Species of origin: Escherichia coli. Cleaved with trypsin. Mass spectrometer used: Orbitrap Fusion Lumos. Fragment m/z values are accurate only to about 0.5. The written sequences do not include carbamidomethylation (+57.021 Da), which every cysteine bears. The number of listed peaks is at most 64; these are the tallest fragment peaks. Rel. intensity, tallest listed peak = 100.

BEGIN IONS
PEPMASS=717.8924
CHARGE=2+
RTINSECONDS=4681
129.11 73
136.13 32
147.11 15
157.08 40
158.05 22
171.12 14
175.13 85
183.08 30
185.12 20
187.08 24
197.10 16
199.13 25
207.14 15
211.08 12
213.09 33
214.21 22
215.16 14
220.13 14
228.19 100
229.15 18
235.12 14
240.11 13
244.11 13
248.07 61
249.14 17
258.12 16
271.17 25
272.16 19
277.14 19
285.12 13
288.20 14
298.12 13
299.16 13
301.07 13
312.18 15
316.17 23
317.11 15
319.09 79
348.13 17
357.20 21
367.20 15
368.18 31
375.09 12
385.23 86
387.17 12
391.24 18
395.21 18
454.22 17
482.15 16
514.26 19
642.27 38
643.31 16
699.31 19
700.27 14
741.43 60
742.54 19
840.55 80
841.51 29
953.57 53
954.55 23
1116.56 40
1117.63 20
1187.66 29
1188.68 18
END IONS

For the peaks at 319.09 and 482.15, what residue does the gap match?
Spacing 163.06 -> tyrosine (Y), residue mass 163.06.

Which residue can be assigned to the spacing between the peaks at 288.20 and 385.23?
The match is proline (P): gap 97.03, residue mass 97.05.

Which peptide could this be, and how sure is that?
SCAYLVVKEPLR [very high, 99%]

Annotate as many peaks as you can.
136.13 immonium Y, 157.08 y1-18, 175.13 y1, 220.13 a2, 248.07 b2, 271.17 y2-17, 288.20 y2, 301.07 b3-18, 319.09 b3, 367.20 y3-18, 368.18 y3-17, 385.23 y3, 454.22 a4, 482.15 b4, 514.26 y4, 642.27 y5, 643.31 y5 M+1, 741.43 y6, 742.54 y6 M+1, 840.55 y7, 841.51 y7 M+1, 953.57 y8, 954.55 y8 M+1, 1116.56 y9, 1117.63 y9 M+1, 1187.66 y10, 1188.68 y10 M+1

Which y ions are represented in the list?
y1, y2, y3, y4, y5, y6, y7, y8, y9 and y10.

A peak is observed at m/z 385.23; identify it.
m/z 385.23, ion y3, the last 3 residues (PLR), charge 1+.

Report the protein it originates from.
Enterobactin synthase component E (entE, Q8XBV3), residues 474 to 485.